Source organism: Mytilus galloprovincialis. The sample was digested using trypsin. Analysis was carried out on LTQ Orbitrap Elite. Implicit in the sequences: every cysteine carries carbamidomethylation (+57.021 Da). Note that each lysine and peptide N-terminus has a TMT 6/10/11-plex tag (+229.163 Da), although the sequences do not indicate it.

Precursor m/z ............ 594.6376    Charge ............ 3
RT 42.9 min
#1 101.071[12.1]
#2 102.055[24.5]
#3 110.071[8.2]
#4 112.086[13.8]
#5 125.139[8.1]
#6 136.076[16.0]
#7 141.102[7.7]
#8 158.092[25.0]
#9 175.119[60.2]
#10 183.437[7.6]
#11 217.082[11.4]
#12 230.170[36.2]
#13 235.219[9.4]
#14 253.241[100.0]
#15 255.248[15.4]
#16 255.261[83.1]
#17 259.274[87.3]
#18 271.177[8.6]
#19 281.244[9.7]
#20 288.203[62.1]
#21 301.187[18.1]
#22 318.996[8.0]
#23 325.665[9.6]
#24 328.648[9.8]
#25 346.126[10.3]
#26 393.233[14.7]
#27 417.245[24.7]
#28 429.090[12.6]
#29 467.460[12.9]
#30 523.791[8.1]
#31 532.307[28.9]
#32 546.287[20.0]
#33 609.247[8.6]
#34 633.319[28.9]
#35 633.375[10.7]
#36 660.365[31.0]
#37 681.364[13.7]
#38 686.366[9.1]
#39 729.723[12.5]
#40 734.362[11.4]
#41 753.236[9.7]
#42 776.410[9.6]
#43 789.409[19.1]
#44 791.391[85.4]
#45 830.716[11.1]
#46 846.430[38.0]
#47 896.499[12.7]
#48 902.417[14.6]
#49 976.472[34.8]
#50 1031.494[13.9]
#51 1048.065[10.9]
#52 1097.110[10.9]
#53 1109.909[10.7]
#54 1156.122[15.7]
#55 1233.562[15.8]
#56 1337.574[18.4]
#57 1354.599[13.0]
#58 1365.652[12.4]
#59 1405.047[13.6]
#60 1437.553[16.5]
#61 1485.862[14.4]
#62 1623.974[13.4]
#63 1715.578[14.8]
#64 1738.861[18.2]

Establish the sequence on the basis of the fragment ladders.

The neutral mass of the precursor (m/z 594.6376, 3+) is 1780.891 Da.

y fragments, read from the C-terminus, starting with one water and one proton (19.018):
y1 175.119: +156.101 = R
y2 288.203: +113.084 = L/I
y3 417.245: +129.042 = E
y4 546.287: +129.042 = E
y5 633.319: +87.032 = S
y6 734.362: +101.043 = T
y7 791.391: +57.029 = G
y9 976.472: +185.081 = maybe A + N, or G + Q; order not shown
y11 1233.562: +257.090 = maybe C(+57.02) + P, or E + Q; order not shown
From: last y ion; to: whole peptide (MH+); difference: 548.34 = maybe R + Y, after taking off the terminal +229.16; order not shown

From a start of one proton (1.007), the b ions read from the N-terminal end:
b1 393.233: +392.226 = Y with the terminal +229.16
b? 1365.652: +972.419 = a gap that this step does not resolve
Subtracting water and the last b ion from MH+: 398.24 = a gap that this step does not resolve

Across the two ladders, b 393.233 to the complement of y 1233.562: 156.11 = R

Reading, N- to C-terminus: YR(257.090 Da)(185.081 Da)GTSEELR (unresolved stretches are given as masses). L = Leu or Ile.

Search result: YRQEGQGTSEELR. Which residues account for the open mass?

257.090 Da is QE, whose residues add up to 257.101.
185.081 Da is GQ, whose residues add up to 185.080.
The peptide's calculated mass is 1780.891 Da.

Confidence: 99%
Explained peaks: 791.391 y7; 288.203 y2; 175.119 y1; 846.430 b5-NH3; 230.170 whole tag; 976.472 y9; 660.365 b3-NH3; 532.307 b2-NH3; 633.319 y5; 158.092 y1-NH3; 417.245 y3; 102.055 immonium E; 546.287 y4; 789.409 b4-NH3; 136.076 immonium Y; 1233.562 y11; 393.233 b1; 902.417 y8-NH3; 112.086 immonium R-NH3; 1365.652 b10; 101.071 immonium Q; 734.362 y6; 217.082 int(SE); 346.126 int(SEE); 271.177 y2-NH3